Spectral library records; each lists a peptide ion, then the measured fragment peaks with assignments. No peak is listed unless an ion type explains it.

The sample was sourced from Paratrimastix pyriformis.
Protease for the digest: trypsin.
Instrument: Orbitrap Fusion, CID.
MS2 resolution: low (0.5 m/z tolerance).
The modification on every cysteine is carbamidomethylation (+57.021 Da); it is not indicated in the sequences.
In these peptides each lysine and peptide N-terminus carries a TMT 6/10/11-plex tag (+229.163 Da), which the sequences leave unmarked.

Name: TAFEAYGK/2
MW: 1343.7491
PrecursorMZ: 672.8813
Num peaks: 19
303.12 88 a1
331.18 233 b1
374.28 74 a2
376.34 144 y1
402.26 314 b2
433.31 454 y2
521.32 123 a3
549.25 382 b3
596.31 445 y3
663.96 999 parent-H2O^2
667.38 591 y4
678.29 193 b4
749.34 288 b5
778.34 84 y5-H2O
796.47 420 y5
912.42 260 b6
943.50 315 y6
969.41 155 b7
1014.41 439 y7
Est. probability: 99%